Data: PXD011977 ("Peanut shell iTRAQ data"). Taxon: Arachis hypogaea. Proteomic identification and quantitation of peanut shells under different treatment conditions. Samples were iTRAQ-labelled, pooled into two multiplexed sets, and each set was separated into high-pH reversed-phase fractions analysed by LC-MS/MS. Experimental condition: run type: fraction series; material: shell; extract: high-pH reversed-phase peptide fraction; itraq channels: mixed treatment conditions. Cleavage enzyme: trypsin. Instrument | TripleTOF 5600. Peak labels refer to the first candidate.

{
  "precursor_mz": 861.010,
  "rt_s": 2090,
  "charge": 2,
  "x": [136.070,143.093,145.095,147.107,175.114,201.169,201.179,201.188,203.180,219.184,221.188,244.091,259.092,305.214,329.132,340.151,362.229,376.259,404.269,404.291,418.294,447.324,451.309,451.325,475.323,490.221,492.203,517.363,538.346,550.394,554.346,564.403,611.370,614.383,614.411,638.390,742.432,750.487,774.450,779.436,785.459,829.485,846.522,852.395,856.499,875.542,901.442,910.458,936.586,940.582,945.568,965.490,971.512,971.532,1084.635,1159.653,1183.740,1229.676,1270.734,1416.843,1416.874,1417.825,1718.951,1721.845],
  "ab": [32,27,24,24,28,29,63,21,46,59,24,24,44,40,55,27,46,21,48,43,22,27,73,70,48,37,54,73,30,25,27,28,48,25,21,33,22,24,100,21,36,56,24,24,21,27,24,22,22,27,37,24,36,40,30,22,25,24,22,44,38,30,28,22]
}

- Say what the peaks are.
  305.214: intact tag, 447.324: a(2), 451.325: y(1), 475.323: b(2), 538.346: y(2), 638.390: b(3), 785.459: b(4), 856.499: b(5), 936.586: y(6), 971.512: b(6), 1229.676: y(8)-NH3, 1270.734: b(9)

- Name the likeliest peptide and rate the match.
  [iTRAQ8plex]-GIYFADLVSK[iTRAQ8plex]
Match probability: 0.99

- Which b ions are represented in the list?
  b2, b3, b4, b5, b6 and b9.